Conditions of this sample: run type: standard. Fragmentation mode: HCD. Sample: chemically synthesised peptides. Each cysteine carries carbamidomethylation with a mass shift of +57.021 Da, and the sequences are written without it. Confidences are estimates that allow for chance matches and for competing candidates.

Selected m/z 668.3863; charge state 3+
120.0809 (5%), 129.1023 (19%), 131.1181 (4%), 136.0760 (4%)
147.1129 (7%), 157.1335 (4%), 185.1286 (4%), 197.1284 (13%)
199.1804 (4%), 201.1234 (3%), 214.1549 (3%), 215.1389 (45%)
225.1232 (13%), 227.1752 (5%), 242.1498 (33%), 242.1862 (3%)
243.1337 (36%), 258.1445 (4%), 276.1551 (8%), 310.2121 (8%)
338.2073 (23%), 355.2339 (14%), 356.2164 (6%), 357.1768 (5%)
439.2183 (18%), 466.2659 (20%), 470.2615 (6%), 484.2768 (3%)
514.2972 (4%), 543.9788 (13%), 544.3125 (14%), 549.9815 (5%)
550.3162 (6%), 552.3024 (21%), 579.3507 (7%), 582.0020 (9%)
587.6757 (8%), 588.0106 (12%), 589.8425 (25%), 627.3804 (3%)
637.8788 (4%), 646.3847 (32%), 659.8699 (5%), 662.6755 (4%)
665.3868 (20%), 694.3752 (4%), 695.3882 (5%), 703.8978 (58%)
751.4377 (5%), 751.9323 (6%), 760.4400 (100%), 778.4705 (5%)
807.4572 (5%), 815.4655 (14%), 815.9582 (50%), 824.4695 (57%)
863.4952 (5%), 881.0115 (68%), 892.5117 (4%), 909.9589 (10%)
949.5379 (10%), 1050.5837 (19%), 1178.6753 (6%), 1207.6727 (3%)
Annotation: y1-H2O = 129.1023 | immonium Y = 136.0760 | y1 = 147.1129 | int. LL-CO = 199.1804 | int. LQ-CO = 214.1549 | a2 = 215.1389 | b2-H2O = 225.1232 | int. LL = 227.1752 | int. LQ = 242.1498 | int. IK = 242.1862 | b2 = 243.1337 | y2-H2O = 258.1445 | y2 = 276.1551 | b3-H2O = 338.2073 | int. LLQ = 355.2339 | b3 = 356.2164 | int. QLD = 357.1768 | y3 = 439.2183 | b4-H2O = 466.2659 | int. LQLD = 470.2615 | b4 = 484.2768 | y14³⁺ = 549.9815 | y14³⁺+i = 550.3162 | y4 = 552.3024 | b5-H2O = 579.3507 | y15³⁺ = 587.6757 | y15³⁺+i = 588.0106 | y10²⁺ = 589.8425 | y11²⁺ = 646.3847 | y5 = 665.3868 | b6-H2O = 694.3752 | y12-NH3²⁺ = 695.3882 | y12²⁺ = 703.8978 | y13-H2O²⁺ = 751.4377 | y13-NH3²⁺ = 751.9323 | y13²⁺ = 760.4400 | y6 = 778.4705 | b7-H2O = 807.4572 | y14-H2O²⁺ = 815.4655 | y14-NH3²⁺ = 815.9582 | y14²⁺ = 824.4695 | y15²⁺ = 881.0115 | y7 = 892.5117 | y8 = 949.5379 | y9 = 1050.5837 | y10 = 1178.6753 | b11-H2O = 1207.6727
Suggested sequence: ELLQLDIKTGNLLLYEK (prob. 99%)
Molecular formula: C92H155N21O28 | Observed mass: 2002.137 Da | Order not shown by the fragments: E1-L2